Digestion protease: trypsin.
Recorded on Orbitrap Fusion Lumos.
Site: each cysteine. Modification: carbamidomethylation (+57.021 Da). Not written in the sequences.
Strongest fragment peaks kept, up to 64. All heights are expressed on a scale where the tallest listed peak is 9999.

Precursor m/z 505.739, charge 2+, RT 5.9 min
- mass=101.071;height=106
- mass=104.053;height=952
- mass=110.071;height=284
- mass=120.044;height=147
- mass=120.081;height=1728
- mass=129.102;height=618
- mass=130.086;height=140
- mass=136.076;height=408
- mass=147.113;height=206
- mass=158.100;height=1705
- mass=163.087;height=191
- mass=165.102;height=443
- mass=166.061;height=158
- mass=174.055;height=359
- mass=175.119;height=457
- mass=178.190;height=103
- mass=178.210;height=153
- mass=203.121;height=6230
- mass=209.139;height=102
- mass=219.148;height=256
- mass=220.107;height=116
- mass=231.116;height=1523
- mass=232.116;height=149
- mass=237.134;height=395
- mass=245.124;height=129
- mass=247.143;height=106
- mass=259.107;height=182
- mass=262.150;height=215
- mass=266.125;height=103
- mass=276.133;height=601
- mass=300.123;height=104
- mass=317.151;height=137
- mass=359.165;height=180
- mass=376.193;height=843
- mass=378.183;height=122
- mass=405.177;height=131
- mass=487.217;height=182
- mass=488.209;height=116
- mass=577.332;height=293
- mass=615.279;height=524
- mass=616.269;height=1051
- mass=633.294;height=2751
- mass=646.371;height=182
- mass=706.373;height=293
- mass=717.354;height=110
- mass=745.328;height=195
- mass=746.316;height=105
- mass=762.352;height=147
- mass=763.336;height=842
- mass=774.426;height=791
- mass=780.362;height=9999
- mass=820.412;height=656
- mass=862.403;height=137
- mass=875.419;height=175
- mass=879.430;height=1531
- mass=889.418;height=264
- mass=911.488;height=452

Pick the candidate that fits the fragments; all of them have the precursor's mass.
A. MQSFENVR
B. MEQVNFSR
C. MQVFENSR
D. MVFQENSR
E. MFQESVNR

D

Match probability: 99%
Annotation:
immonium Q 101.071
immonium M 104.053
immonium F 120.081
y1 175.119
a2 203.121
int VF-CO 219.148
b2 231.116
y2-NH3 245.124
int VF 247.143
y2 262.150
int FQ 276.133
y5++ 317.151
y3-NH3 359.165
y3 376.193
b3 378.183
int FQE 405.177
y4-NH3 488.209
y5-H2O 615.279
y5-NH3 616.269
y5 633.294
y6-H2O 762.352
y6-NH3 763.336
y6 780.362
y7-NH3 862.403
y7 879.430